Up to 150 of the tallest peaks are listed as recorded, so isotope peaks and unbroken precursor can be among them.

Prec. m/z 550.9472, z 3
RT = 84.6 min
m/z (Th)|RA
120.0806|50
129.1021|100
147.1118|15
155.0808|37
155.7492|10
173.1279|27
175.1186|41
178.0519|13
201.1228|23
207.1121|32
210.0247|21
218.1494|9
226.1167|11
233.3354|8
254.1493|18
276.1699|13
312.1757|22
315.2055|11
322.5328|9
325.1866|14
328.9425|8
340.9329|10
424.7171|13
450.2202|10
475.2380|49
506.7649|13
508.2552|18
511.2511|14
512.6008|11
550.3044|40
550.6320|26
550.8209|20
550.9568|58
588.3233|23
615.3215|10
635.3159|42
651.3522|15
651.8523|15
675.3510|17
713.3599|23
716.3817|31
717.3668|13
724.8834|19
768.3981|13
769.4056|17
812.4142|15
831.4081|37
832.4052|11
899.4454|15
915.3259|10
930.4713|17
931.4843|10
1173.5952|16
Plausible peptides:
1) GAPGVAADLSHIC[+57.0215]SPAK [confident, 98%]
Molecular formula: C70H115N21O23S | Precursor error: +0.1 ppm | Bond coverage: 9 of 16 | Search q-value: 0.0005 | Precursor neutral mass: 1649.820 Da
Ions assigned:
129.1021  y1-H2O
147.1118  y1
201.1228  y2-NH3
218.1494  y2
226.1167  b3
254.1493  internal PGV
315.2055  y3
325.1866  internal APGV
450.2202  y8++
506.7649  y9++
511.2511  internal PGVAAD
635.3159  y12++
675.3510  y6
713.3599  y14++
812.4142  y7
899.4454  y8
Probable co-eluting peptide: ISFKDKVDQLYHR (3+), giving y1 175.1186, y2 312.1757, y3 475.2380, y4 588.3233, y5 716.3817, y6 831.4081, y7 930.4713, y9 1173.5952

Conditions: Species in the dataset: Leishmania tarentolae and Trypanosoma cruzi cruzi. Protein cleavage by trypsin. Instrument = Q Exactive.